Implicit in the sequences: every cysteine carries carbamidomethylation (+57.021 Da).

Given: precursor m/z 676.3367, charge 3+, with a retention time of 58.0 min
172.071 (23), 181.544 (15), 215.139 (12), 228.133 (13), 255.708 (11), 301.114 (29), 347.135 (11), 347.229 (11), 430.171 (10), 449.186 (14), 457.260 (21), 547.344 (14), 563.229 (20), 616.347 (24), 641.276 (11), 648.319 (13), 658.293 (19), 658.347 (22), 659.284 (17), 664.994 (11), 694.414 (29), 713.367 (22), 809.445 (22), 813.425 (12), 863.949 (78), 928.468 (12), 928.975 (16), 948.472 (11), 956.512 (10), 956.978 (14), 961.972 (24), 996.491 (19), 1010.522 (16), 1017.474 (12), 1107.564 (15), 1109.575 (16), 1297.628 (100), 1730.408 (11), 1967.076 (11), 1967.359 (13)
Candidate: NGETSLKPEDFDFTVLSK [confident]
Cleavages seen: 11 of 17
Protein: Methyl-CpG-binding domain protein 4 (MBD4, O95243)
Position in protein: 131-148
Species: Homo sapiens
Observed mass: 2025.988 Da
Fragment ions:
172.071  b(2)
215.139  y(4)-17(2+)
301.114  b(3)
347.229  y(3)
547.344  y(5)
658.293  b(12)-18(2+)
694.414  y(6)
713.367  y(12)(2+)
809.445  y(7)
813.425  y(14)(2+)
863.949  y(15)(2+)
928.468  y(16)(2+)
928.975  y(16)(2+)+i
948.472  y(17)-17(2+)
956.512  y(8)
956.978  y(17)(2+)
1297.628  y(11)

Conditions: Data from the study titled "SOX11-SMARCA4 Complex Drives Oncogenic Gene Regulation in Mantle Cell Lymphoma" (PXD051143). Sample: Homo sapiens. Experimental condition: strain: JVM2; material: nuclear protein extract; genotype: BioID2 only (control); treatment: doxycycline 0.1 ug/mL and biotin 50 uM; time: 24 h; extract: streptavidin pull-down of biotinylated proteins. Cleaved with trypsin. The fragmentation method was HCD, and the measurements were made on Orbitrap Fusion Lumos.